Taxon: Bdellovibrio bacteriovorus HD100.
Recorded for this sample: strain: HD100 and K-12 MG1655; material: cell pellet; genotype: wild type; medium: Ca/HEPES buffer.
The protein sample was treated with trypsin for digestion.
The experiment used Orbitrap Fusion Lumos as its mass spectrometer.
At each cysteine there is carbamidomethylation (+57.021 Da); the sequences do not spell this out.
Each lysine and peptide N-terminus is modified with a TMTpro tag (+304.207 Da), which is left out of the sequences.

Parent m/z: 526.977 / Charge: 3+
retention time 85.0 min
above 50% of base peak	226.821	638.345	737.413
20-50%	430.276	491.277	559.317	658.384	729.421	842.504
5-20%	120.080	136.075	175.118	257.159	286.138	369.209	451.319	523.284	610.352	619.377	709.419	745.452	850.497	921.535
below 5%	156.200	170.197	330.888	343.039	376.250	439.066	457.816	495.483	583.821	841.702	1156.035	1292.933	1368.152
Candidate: GEFVLAVEGVVR, very strong
Modifications: only the fixed ones; Chemical formula: C66[13C]7H120N16[15N]2O20; Calculated monoisotopic mass: 1577.9102 Da; Matched intensity: 69%; Bond coverage: 8 of 11; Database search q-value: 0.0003; Protein match: Aspartate--tRNA(Asp/Asn) ligase (aspS, Q6MI59); Position in protein: 109-120
Labelled peaks: y1 +R 175.118, y4 +GVV 430.276, y5 +E 559.317, y6 +V 658.384, y7 +A 729.421, y8 +L 842.504, b2 +GE 491.277, b3 +F 638.345, b4 +V 737.413, b5 +L 850.497, b6 +A 921.535, y2-NH3 257.159, a3 610.352, a4 709.419, int. VEG 286.138, imm(F) 120.080